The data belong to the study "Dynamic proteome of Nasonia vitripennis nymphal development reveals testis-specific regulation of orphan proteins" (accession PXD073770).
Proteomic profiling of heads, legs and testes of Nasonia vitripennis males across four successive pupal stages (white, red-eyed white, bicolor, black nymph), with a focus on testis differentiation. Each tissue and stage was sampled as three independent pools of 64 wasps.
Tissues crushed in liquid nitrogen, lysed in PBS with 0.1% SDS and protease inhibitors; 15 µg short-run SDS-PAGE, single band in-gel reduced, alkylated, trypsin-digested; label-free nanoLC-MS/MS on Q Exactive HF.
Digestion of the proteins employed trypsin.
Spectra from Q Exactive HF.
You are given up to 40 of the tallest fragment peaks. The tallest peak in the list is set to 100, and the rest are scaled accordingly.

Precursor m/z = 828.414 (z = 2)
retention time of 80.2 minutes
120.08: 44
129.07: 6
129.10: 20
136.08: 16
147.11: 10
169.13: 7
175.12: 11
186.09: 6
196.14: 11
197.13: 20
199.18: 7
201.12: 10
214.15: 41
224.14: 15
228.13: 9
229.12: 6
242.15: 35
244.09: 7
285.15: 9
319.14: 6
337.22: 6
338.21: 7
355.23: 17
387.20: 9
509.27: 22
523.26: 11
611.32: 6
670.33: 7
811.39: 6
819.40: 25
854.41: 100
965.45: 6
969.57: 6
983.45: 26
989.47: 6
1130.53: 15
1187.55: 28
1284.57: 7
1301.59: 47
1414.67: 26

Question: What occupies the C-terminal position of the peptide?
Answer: Arginine, i.e. R.

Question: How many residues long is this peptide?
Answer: Length: 15 residues.

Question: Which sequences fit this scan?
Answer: QLINGFEPSFGGFSR
Reliability: 99%
Alternative assignments: none

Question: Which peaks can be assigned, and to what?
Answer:
- 120.08: Imm-F
- 175.12: y1
- 214.15: a2
- 224.14: b2-H2O
- 228.13: int IN
- 242.15: b2
- 285.15: int ING
- 319.14: int NGF
- 337.22: b3-H2O
- 338.21: b3-NH3
- 355.23: b3
- 509.27: b5-NH3
- 523.26: y5
- 670.33: y6
- 819.40: p-H2O 2+
- 854.41: y8
- 965.45: y9-H2O
- 983.45: y9
- 1130.53: y10
- 1187.55: y11
- 1284.57: y12-NH3
- 1301.59: y12
- 1414.67: y13

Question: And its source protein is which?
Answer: Spermatogenesis-associated protein 20-like TRX domain-containing protein (A0A7M7IRM1), residues 255 to 269 (not unique: other genes encoding it, 1).

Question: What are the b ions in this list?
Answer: b2 and b3.

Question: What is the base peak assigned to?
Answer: That's y8 at m/z 854.41, in other words the last 8 residues (PSFGGFSR), charge 1+.

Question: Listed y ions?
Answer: y1, y5, y6, y8, y9, y10, y11, y12 and y13.